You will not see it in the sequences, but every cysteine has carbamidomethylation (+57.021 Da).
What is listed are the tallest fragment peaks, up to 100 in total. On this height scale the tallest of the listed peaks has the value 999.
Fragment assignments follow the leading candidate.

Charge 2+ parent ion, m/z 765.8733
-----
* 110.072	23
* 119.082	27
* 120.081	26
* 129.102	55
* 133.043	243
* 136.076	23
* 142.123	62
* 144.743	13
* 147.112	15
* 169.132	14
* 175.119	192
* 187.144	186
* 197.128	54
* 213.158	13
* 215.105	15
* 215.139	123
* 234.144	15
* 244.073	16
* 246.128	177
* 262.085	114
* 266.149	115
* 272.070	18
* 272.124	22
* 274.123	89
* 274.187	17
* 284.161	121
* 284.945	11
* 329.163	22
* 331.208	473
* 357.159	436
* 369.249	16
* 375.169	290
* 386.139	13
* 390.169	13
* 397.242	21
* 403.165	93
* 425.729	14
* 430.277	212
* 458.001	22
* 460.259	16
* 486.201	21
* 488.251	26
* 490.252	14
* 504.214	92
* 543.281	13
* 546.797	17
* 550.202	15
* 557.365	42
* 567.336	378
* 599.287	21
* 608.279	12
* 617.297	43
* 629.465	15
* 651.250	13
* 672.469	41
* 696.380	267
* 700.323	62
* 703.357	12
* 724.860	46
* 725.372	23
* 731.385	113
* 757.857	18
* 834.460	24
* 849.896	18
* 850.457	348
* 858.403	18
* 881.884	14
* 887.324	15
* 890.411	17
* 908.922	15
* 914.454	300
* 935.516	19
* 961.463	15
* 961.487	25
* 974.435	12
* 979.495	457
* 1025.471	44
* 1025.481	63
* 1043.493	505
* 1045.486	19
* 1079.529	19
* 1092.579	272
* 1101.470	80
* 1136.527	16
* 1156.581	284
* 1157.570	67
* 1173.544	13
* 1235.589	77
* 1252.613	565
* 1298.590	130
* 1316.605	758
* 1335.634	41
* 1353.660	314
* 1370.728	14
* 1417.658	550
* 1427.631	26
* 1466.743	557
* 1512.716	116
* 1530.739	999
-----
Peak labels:
| m/z | ion |
|---|---|
| 175.119 | y1 |
| 274.187 | y2 |
| 331.208 | y3 |
| 430.277 | y4 |
| 567.336 | y5 |
| 696.380 | y6 |
| 914.454 | y8 |
| 1043.493 | y9 |
| 1156.581 | y10 |
| 1316.605 | y11 |
| 1417.658 | y12 |
| 215.139 | b2 |
| 375.169 | b3 |
| 488.251 | b4 |
| 617.297 | b5 |
| 1101.470 | b9 |
| 850.457 | y8-CH4SO |
| 979.495 | y9-CH4SO |
| 1025.481 | y9-H2O |
| 1092.579 | y10-CH4SO |
| 1252.613 | y11-CH4SO |
| 1298.590 | y11-H2O |
| 1353.660 | y12-CH4SO |
| 700.323 | y12-H2O++ |
| 197.128 | b2-H2O |
| 357.159 | b3-H2O |
| 599.287 | b5-H2O |
| 187.144 | a2 |
| 460.259 | a4 |
| 1530.739 | precursor |
| 244.073 | internal TC-H2O |
| 246.128 | internal CL-CO |
| 262.085 | internal TC |
| 274.123 | internal CL |
| 390.169 | internal LEM(ox) |
| 403.165 | internal CLE |
| 504.214 | internal TCLE |
| 550.202 | internal CLEM(ox) |
| 110.072 | Imm-H |
| 133.043 | Imm-C(cam) |
Best candidate: ITCLEM(ox)AEHVGVR (prob. 0.99)
Molecular formula: C63H107N19O21S2 | Calculated mass: 1529.7330 Da | Precursor mass error: -0.6 ppm | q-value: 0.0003 | From protein: sphingolipid C(9)-methyltransferase (SMACR_02133, A0A8S8ZW78) | Residues: 334-346 | Organism: Sordaria macrospora | Observed mass: 1529.732 Da | Residues whose order the peaks leave open: M6-A7

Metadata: Organism of origin: Sordaria macrospora. The study asks which proteins interact with the putative nucleoporin POM33 in Sordaria macrospora, and whether it anchors the STRIPAK complex. TagRFP-T pulldowns from a POM33-TagRFP-T complemented deletion strain were compared with a free TagRFP-T control strain, with three biological replicates in two independent experiments, followed by label-free quantification. Proteolysis was carried out with trypsin. Which instrument? Q Exactive HF. These are deconvoluted peaks, so an ion of higher charge, the precursor included, can appear at its 1+ m/z.